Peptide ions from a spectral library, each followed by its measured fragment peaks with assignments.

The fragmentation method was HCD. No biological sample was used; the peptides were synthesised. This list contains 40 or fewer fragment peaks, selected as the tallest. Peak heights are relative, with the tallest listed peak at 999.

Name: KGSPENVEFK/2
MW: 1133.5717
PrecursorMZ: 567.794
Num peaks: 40
120.081 283 immonium F
129.102 999 y1-H2O
130.087 197 y1-NH3
147.113 504 y1
157.097 144
169.097 81 b2-NH3
186.124 172 b2
256.128 86 b3-NH3
273.155 178 b3
276.171 132 y2-H2O
294.181 827 y2
341.146 91 internal PEN
343.161 99 internal ENV
405.213 120 y3-H2O
423.225 195 y3
431.718 107 y7^2
440.215 96 internal PENV
499.252 85 b5
550.275 87
552.209 150
558.788 338 prec-H2O^2
559.283 512 prec-NH3^2
613.294 171 b6
616.268 99
636.336 119 y5
680.265 206
695.333 89 b7-NH3
712.363 274 b7
793.350 102
823.394 107 b8-H2O
824.382 149 b8-NH3
841.404 642 b8
844.386 87
862.431 548 y7
908.375 99
949.465 225 y8
972.434 86
988.475 265 b9
1006.484 626 y9
1036.434 135
ID confidence: confident

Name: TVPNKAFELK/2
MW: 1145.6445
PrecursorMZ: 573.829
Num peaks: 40
128.107 37
129.102 221 y1-H2O
130.086 72 y1-NH3
136.076 31
147.113 148 y1
167.082 34
173.129 999 a2
175.119 34
184.108 38 internal PN-CO
201.123 122 b2
212.103 151 internal PN
226.119 27
243.146 30 internal NK
260.197 170 y2
323.171 45
340.198 113 internal PNK
348.156 61 internal AFE
371.231 33 y3-H2O
389.240 32 y3
393.223 43
394.209 27 b4-H2O
411.235 87 internal PNKA
425.246 49 y7^2
461.244 33
465.259 69 y8-NH3^2
473.771 285 y8^2
476.251 29 internal KAFE
536.308 121 y4
558.304 54 internal PNKAF
589.336 38 y5-H2O
590.288 28
607.345 169 y5
687.346 135 internal PNKAFE
703.377 29
735.440 140 y6
783.401 28
800.431 110
849.484 144 y7
860.451 37
946.536 294 y8
ID confidence: confident